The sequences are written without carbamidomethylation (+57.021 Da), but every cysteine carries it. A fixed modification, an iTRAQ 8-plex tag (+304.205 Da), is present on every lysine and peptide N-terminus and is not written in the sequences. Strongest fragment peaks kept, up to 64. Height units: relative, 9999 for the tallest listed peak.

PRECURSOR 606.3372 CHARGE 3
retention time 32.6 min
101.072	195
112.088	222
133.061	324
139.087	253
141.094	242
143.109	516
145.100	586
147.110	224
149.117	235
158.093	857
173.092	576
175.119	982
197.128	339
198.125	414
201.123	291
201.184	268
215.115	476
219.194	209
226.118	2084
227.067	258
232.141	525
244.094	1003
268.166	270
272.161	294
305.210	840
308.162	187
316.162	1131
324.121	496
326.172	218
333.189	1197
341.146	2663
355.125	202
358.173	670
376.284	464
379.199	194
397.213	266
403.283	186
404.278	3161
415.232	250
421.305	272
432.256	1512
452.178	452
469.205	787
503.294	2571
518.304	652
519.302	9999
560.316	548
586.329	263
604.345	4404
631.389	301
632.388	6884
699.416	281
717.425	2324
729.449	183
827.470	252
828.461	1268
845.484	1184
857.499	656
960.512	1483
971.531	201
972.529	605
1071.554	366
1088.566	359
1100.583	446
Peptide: VDLPQDQLTAVTGR
P(correct): 99%
Modifications: only the fixed ones
Chemical formula: C71[13C]7H133N22[15N]O26
Mass error: -5.5 ppm
Bond coverage: 13 of 13
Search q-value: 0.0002
Protein match: Malate dehydrogenase, mitochondrial (MDH2, K0J107)
Location: 216-229
Measured neutral mass: 1815.990 Da
Assignments: y1 +R = 175.119, y2 +G = 232.141, y3 +T = 333.189, y4 +V = 432.256, y5 +A = 503.294, y6 +T = 604.345, y7 +L = 717.425, y8 +Q = 845.484, y9 +D = 960.512, y10 +Q = 1088.566, b1 +V = 404.278, b2 +D = 519.302, b3 +L = 632.388, b4 +P = 729.449, b5 +Q = 857.499, b6 +D = 972.529, b7 +Q = 1100.583, y1-NH3 = 158.093, y2-NH3 = 215.115, y3-NH3 = 316.162, y4-NH3 = 415.232, y6-H2O = 586.329, y7-H2O = 699.416, y8-H2O = 827.470, y8-NH3 = 828.461, y10-NH3 = 1071.554, a1 = 376.284, int. TA = 173.092, int. PQ-CO = 198.125, int. VT = 201.123, int. PQ = 226.118, int. QD = 244.094, int. TAV = 272.161, int. DLP = 326.172, int. PQD = 341.146, int. PQDQ = 469.205, immonium Q = 101.072, immonium R-NH3 = 112.088, tag ion = 305.210

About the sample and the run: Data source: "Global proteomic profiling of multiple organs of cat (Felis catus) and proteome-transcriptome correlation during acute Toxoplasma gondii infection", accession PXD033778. Taxon: Felis catus. Conditions of this sample: time: 7 days post-infection. Protein digestion was performed with trypsin. Instrument of acquisition: TripleTOF 5600.